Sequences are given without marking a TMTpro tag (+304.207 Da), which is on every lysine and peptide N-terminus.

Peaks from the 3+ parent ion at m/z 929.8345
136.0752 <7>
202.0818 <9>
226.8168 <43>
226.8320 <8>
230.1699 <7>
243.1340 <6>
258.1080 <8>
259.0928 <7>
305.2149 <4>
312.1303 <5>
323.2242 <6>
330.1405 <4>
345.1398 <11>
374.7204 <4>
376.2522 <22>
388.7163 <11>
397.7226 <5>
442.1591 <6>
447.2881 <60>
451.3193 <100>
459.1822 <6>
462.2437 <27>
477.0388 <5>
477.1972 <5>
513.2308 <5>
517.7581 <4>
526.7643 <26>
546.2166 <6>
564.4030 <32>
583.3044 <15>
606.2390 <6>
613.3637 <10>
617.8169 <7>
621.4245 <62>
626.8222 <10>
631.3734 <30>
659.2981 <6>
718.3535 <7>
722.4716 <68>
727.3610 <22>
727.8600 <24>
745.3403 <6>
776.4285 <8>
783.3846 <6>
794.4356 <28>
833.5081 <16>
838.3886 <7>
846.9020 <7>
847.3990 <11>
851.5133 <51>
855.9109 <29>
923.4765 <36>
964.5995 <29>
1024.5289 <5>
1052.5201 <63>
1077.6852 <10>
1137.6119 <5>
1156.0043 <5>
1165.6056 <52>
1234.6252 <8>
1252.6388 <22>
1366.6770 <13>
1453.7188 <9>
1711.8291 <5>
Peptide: AAPSYEELSNSQELLETGIK [99%]
Mods: only the fixed ones; Intensity explained: 71%; Observed mass: 2786.482 Da
Peak labels:
- 136.0752: immonium Y
- 202.0818: int. SN
- 243.1340: int. EL
- 258.1080: int. QE
- 259.0928: int. EE
- 305.2149: cleaved tag
- 312.1303: int. NSQ-H2O
- 330.1405: int. NSQ
- 345.1398: int. SQE
- 376.2522: b1
- 447.2881: b2
- 451.3193: y1
- 459.1822: int. NSQE
- 477.1972: int. PSYE
- 564.4030: y2
- 606.2390: int. PSYEE
- 613.3637: b4-H2O
- 621.4245: y3
- 631.3734: b4
- 722.4716: y4
- 776.4285: b5-H2O
- 794.4356: b5
- 833.5081: y5-H2O
- 851.5133: y5
- 923.4765: b6
- 964.5995: y6
- 1024.5289: a7
- 1052.5201: b7
- 1077.6852: y7
- 1137.6119: a8
- 1165.6056: b8
- 1234.6252: b9-H2O
- 1252.6388: b9
- 1366.6770: b10
- 1453.7188: b11

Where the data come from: enzyme=trypsin. Instrument: Orbitrap Fusion Lumos.